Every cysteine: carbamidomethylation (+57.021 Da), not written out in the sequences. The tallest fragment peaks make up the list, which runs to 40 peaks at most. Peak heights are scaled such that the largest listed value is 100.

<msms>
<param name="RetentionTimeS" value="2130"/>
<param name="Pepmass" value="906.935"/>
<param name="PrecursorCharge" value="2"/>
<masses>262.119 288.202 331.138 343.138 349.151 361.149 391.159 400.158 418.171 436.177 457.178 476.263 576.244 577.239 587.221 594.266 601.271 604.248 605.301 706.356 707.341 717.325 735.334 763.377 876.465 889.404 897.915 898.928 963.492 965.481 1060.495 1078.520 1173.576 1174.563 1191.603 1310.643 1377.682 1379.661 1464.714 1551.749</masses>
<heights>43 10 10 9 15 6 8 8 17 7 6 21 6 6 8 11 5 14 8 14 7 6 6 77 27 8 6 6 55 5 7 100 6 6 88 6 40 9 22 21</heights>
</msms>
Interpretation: FNSSWLDSLGTEGMIR
How sure: 99%
Lower-ranked matches: none
Explained intensity: 80%
Bonds covered: 12 of 15
Protein match: Tyrosine--tRNA ligase (tyrS, Q1D838)
Assigned peaks: 288.20 y2, 476.26 y4, 605.30 y5, 706.36 y6, 763.38 y7, 876.47 y8, 963.49 y9, 1078.52 y10, 1191.60 y11, 1377.68 y12, 1464.71 y13, 1551.75 y14, 262.12 b2, 349.15 b3, 331.14 b3-H2O, 418.17 b4-H2O, 604.25 b5-H2O, 343.14 internal SSW-H2O, 361.15 internal SSW

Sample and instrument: Species: Myxococcus xanthus DK 1622. Sample conditions: strain: DK1622 background; material: cells. Protease: trypsin. Fragmentation by HCD; spectra measured on Orbitrap Exploris 480.